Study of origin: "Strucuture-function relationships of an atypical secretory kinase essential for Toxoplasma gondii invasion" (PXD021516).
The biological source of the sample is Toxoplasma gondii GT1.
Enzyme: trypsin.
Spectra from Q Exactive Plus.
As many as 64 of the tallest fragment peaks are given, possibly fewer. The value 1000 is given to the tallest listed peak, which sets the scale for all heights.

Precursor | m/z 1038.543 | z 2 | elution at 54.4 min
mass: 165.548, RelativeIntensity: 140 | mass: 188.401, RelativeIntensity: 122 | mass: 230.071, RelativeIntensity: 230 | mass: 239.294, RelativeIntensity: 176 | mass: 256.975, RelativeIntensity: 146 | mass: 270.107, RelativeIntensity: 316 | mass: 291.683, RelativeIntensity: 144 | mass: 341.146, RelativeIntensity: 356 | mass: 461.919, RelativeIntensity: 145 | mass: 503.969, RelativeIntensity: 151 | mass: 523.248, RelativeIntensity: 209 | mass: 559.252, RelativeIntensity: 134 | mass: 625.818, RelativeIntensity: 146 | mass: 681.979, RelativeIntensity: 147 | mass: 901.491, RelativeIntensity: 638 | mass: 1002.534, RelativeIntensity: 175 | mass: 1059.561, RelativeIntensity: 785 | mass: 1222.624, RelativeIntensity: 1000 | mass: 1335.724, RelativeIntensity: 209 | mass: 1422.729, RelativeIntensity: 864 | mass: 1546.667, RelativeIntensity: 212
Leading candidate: LSPGDAISIYGTPLATLC[Carbamidomethyl]AR
Assignment confidence: fairly confident
Runners-up: none found
Modified residues: carbamidomethylation on C18
Molecular formula: C91H150N24O29S
Monoisotopic mass: 2075.0721 Da
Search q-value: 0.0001
Protein match: RhoGAP domain-containing protein (TGGT1_233300, S7V300)
Organism: Toxoplasma gondii
Neutral mass: 2075.071 Da
Assignments:
901.491 → y8
1002.534 → y9
1059.561 → y10
1222.624 → y11
1335.724 → y12
1422.729 → y13
523.248 → b6-H2O
270.107 → internal PGD
341.146 → internal PGDA